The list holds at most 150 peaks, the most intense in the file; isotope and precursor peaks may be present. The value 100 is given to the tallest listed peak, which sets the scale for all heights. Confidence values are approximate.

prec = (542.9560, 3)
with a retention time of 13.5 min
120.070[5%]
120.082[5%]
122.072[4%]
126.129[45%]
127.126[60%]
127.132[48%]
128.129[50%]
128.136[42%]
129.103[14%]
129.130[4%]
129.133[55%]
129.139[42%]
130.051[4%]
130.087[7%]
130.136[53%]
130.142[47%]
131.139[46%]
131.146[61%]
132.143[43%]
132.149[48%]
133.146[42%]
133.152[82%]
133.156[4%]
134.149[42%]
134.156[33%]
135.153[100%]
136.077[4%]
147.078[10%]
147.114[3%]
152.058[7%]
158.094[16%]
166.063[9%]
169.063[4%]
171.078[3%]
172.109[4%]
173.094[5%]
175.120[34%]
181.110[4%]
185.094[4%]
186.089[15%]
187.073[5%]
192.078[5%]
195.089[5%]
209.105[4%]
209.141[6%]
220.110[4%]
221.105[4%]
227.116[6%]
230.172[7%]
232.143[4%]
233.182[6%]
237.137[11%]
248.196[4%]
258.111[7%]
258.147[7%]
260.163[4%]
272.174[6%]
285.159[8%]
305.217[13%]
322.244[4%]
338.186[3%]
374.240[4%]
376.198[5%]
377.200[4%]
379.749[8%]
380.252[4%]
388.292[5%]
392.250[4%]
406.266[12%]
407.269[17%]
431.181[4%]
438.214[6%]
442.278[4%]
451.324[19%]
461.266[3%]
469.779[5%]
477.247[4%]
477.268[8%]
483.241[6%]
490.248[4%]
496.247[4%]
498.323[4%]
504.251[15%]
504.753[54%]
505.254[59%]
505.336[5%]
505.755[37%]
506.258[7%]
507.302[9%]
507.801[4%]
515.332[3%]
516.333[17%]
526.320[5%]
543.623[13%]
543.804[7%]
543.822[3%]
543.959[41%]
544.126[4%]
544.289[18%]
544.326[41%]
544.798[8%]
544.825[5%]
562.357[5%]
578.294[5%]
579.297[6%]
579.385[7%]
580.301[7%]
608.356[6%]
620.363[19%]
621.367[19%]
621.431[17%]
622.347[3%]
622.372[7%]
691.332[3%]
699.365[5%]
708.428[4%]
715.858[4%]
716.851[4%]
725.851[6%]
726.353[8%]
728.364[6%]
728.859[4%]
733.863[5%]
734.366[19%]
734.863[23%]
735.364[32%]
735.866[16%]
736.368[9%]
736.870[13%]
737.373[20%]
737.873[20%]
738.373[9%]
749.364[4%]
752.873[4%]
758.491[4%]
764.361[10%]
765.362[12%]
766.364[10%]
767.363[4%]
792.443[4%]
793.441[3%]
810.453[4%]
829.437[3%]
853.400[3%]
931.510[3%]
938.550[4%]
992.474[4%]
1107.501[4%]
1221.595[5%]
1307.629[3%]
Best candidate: [+304.2071]-SLDSRGETTGSGR [highly likely, 90%]
Modified residues: a TMTpro tag on the N-terminus; Theoretical neutral mass: 1625.8294 Da; Matched intensity: 51%; Backbone bonds with an ion: 9 of 12; Protein: Arf-GAP with GTPase, ANK repeat and PH domain-containing protein 2 (Agap2, Q3UHD9); Position in protein: 656-668; Taxon: Mus musculus; Precursor neutral mass: 1625.846 Da
Ions assigned:
175.120: y1 +R
232.143: y2 +G
376.198: y4 +GS
477.247: y5 +T
578.294: y6 +T
764.361: y8 +GE
504.251: y10 2+ +SR
392.250: b1 +[+304.2071]-S
505.336: b2 +L
620.363: b3 +D
158.094: y1-NH3
305.217: tag ion
126.129: reporter ion
127.126: reporter ion
127.132: reporter ion
128.129: reporter ion
128.136: reporter ion
129.130: reporter ion
129.133: reporter ion
129.139: reporter ion
130.136: reporter ion
130.142: reporter ion
131.139: reporter ion
131.146: reporter ion
132.143: reporter ion
132.149: reporter ion
133.146: reporter ion
133.152: reporter ion
133.156: reporter ion
134.149: reporter ion
134.156: reporter ion
135.153: reporter ion

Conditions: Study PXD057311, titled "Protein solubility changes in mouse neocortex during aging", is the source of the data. Sample species: Mus musculus. Conditions of this sample: run type: fraction series; material: neocortex; fraction: basic pH fraction 42. Peptides were generated by digestion with trypsin. MS instrument: Orbitrap Exploris 480 | fragmentation: HCD.